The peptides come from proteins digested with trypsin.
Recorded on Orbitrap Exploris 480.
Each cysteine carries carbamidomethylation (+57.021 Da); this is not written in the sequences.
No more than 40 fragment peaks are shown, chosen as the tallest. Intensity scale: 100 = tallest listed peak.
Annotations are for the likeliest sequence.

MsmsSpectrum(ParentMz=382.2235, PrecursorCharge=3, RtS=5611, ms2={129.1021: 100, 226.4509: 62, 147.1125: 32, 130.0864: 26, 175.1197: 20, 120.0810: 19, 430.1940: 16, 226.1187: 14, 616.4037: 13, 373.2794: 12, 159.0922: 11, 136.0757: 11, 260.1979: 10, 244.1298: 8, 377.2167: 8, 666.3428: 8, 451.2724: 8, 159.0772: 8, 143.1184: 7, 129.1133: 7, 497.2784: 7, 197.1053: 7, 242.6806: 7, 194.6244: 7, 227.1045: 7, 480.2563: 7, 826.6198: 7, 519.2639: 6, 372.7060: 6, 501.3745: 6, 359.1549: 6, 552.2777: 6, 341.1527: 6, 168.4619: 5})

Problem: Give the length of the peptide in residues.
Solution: 10 residues long.

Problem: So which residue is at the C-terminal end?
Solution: Lysine [K].

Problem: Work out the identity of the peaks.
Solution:
  129.10 y1-18
  147.11 y1
  130.09 y1-17
  430.19 b4
  226.12 b2-18
  616.40 y5
  373.28 y3
  260.20 y2
  244.13 b2
  451.27 y8^2+
  242.68 y4-17^2+
  227.10 b2-17
  501.37 y4
  359.15 b3

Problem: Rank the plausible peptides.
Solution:
#1 DKDAVDKLLK (very high)

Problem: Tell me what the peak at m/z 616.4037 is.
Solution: Assignment for m/z 616.4037: y5, i.e. the last 5 residues (DKLLK), charge 1+.

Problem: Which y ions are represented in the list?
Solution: y1, y2, y3, y4, y5 and y8.